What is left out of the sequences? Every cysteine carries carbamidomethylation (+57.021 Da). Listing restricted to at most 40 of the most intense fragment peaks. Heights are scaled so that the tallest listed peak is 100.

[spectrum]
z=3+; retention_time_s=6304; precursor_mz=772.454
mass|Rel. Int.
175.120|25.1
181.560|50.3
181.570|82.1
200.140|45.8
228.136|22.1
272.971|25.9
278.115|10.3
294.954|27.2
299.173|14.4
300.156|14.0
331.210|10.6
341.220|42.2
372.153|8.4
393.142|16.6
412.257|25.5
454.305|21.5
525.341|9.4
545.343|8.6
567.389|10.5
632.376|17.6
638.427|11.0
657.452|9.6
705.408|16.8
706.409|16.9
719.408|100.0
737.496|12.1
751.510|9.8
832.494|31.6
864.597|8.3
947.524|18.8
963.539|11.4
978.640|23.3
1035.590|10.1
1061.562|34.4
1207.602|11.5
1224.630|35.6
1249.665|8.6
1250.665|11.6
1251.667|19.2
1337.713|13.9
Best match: NILIIK[Acetyl]QLIYNDISSTK[Acetyl]VR, 90%
Elemental formula: C105H179N27O31; Calculated monoisotopic mass: 2314.3260 Da; Explained intensity: 61%; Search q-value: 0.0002; Observed mass: 2314.340 Da; Order taken from the database: N1-I2, Q7-L8, T16-V18
Ions assigned: y6 at 719.408, a2 at 200.140, b3 at 341.220, y10 at 1224.630, y9 at 1061.562, y7 at 832.494, int. IK[Acetyl]Q at 412.257, y1 at 175.120, b8 at 978.640, b2 at 228.136, b4 at 454.305, y8 at 947.524, y5 at 632.376, int. YND at 393.142, int. K[Acetyl]Q at 299.173, y11 at 1337.713, b6 at 737.496, y10-NH3 at 1207.602, b5 at 567.389, int. YN at 278.115, int. IIK[Acetyl]Q at 525.341, y4 at 545.343

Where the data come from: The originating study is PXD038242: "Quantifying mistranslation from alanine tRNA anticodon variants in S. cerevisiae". Taxonomy: Saccharomyces cerevisiae. Sample details: material: cells; medium: medium lacking leucine and uracil. enzyme=trypsin. Data were collected with HCD fragmentation on Orbitrap Eclipse.